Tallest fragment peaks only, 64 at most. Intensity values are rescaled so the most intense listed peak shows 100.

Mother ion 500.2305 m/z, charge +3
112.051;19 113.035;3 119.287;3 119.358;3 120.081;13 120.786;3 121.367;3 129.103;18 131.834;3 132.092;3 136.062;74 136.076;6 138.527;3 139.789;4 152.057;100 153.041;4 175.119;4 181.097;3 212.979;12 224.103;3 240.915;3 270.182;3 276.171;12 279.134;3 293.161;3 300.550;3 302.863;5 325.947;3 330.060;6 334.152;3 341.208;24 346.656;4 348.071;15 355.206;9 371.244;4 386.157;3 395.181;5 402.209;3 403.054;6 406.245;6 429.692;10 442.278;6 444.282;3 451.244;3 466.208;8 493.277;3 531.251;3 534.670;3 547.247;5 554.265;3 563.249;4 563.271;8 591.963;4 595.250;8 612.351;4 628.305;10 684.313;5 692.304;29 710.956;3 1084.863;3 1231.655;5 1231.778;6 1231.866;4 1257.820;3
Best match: FKIPGS[Phospho]PPESM[Oxidation]GR
Certainty: 99%
Not ruled out: none in contention
Modifications: phosphorylation on S6 and oxidation on M11 | Elemental formula: C62H100N17O22PS | Calculated monoisotopic mass: 1497.6687 Da | Precursor mass error: +0.6 ppm | Bonds covered: 6 of 12 | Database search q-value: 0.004 | Observed mass: 1497.670 Da | Stretches of unproven order: F1-K2, I3-S6, S10-G12
Fragment ions: 175.12 (y1), 466.21 (y4), 595.25 (y5), 692.30 (y6), 346.66 (y6^2), 395.18 (y7^2), 276.17 (b2), 402.21 (y4-CH4SO), 531.25 (y5-CH4SO), 628.31 (y6-CH4SO), 429.69 (y8-H3PO4^2), 563.27 (y11-H3PO4^2), 371.24 (b3-H2O), 612.35 (b6-H3PO4), 355.21 (b7-H3PO4^2), 120.08 (F immonium)

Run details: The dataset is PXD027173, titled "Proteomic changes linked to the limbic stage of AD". The sample analysed here came from Homo sapiens. Conditions of this sample: material: brain tissue, entorhinal cortex; clinical group: Alzheimer's disease (Braak stage III-IV); extract: Fe(III)-IMAC phosphopeptide enrichment. The peptides come from proteins digested with trypsin. The measurements used Q Exactive HF as the mass spectrometer and HCD for fragmentation.